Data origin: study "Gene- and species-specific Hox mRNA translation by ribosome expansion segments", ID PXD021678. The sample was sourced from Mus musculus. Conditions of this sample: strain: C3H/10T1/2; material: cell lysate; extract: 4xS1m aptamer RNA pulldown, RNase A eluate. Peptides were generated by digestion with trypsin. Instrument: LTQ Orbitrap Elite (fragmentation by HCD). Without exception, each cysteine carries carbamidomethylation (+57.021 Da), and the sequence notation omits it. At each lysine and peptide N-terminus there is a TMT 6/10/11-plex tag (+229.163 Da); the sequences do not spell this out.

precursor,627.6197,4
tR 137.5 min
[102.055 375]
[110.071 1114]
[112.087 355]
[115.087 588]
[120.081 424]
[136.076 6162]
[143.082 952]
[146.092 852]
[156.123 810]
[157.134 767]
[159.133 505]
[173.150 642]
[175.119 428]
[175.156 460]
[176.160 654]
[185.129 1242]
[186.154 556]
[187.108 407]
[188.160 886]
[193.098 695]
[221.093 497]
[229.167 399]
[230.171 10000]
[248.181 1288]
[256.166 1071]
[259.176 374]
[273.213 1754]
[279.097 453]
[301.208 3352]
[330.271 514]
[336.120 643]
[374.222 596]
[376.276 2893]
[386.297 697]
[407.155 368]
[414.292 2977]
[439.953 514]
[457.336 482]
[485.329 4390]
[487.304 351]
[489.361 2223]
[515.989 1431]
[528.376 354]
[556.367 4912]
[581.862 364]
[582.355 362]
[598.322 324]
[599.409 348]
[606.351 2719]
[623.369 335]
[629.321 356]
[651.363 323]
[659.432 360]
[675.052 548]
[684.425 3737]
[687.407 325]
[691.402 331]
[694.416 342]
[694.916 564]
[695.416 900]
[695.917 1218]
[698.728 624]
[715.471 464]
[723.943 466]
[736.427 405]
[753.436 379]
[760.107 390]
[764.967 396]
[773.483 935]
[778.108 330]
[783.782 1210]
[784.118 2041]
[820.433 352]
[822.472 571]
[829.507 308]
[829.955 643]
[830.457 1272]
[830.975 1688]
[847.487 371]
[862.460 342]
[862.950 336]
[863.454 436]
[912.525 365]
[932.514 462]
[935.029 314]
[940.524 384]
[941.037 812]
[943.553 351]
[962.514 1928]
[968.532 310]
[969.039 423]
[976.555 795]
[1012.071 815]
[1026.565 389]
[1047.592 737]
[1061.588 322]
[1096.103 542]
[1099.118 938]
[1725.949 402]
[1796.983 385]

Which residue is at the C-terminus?
Lysine (K).

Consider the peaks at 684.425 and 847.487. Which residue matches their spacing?
The gap is 163.062, which matches tyrosine (Y), residue mass 163.063.

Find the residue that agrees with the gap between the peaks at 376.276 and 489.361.
The gap equals 113.085 and corresponds to leucine or isoleucine (L/I), which has a residue mass of 113.084.

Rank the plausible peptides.
ALAAAGYDVEKNNSRIK
P(correct): 99%

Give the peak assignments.
376.276 = y1 | 489.361 = y2 | 659.432 = y7(2+) | 439.953 = y7(3+) | 723.943 = y8(2+) | 773.483 = y9(2+) | 515.989 = y9(3+) | 912.525 = y11(2+) | 941.037 = y12(2+) | 976.555 = y13(2+) | 651.363 = y13(3+) | 1012.071 = y14(2+) | 675.052 = y14(3+) | 1047.592 = y15(2+) | 698.728 = y15(3+) | 736.427 = y16(3+) | 301.208 = b1 | 414.292 = b2 | 485.329 = b3 | 556.367 = b4 | 684.425 = b6 | 847.487 = b7 | 962.514 = b8 | 1061.588 = b9 | 715.471 = y4-17 | 829.507 = y5-17 | 943.553 = y6-17 | 764.967 = y9-17(2+) | 932.514 = y12-17(2+) | 822.472 = b12-18(2+) | 273.213 = a1 | 386.297 = a2 | 457.336 = a3 | 623.369 = prec-17(4+) | 115.087 = internal AA-28 | 143.082 = internal AA | 157.134 = internal LA-28 | 185.129 = internal LA | 193.098 = internal GY-28 | 221.093 = internal GY | 256.166 = internal LAA | 279.097 = internal YD | 336.120 = internal GYD | 407.155 = internal AGYD | 102.055 = imm E | 112.087 = imm R-17 | 136.076 = imm Y | 230.171 = intact tag

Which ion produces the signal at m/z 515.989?
m/z 515.989 is assigned as y9(3+), that is, the last 9 residues (VEKNNSRIK), charge 3+.

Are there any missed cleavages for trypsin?
2 missed: after K11 and R15.

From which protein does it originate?
Histone H1.2 (H1-2, P15864), residues 65 to 81; it is shared, with other genes numbering 4.